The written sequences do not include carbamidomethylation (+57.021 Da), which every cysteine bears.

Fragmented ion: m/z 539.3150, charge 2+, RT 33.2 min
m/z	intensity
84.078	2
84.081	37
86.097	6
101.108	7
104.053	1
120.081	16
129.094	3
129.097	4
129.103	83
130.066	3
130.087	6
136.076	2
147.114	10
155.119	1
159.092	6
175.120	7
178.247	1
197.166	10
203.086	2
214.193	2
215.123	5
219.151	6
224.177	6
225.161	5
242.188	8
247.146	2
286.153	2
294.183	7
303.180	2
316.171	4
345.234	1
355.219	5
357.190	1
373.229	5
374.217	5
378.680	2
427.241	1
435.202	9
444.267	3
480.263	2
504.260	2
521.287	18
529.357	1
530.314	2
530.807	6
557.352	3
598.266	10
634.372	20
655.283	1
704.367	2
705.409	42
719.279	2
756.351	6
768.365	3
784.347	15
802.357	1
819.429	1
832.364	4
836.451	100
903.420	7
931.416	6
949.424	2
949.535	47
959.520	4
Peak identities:
Imm-K-17 84.081
Imm-L/I 86.097
a1 101.108
Imm-M 104.053
Imm-F 120.081
y1 175.120
internal-MA 203.086
a2 214.193
b2-18 224.177
b2-17 225.161
b2 242.188
y2-17 286.153
y2 303.180
internal-LMA 316.171
a3 345.234
b3-18 355.219
y3-17 357.190
b3 373.229
y3 374.217
b4-17 427.241
b4 444.267
y4-17 504.260
y4 521.287
a5 529.357
p-18^2+ 530.314
p-17^2+ 530.807
b5 557.352
y5 634.372
y6 705.409
y7-17 819.429
y7 836.451
y8 949.535
Rank 1: KLMALFAQR
Posterior probability: 99%
Alternatives: nothing close
PTMs: none
Formula: C49H84N14O11S
Calculated mass: 1076.6165 Da
Precursor mass error: -0.9 ppm
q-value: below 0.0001
Residues the ladder does not order: none

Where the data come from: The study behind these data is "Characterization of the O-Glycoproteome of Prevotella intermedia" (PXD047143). In terms of species, the sample is from Prevotella intermedia ATCC 25611 = DSM 20706. The sample: strain: ATCC 25611. Proteins were subjected to digestion with trypsin. The spectra were recorded on Orbitrap Fusion Lumos.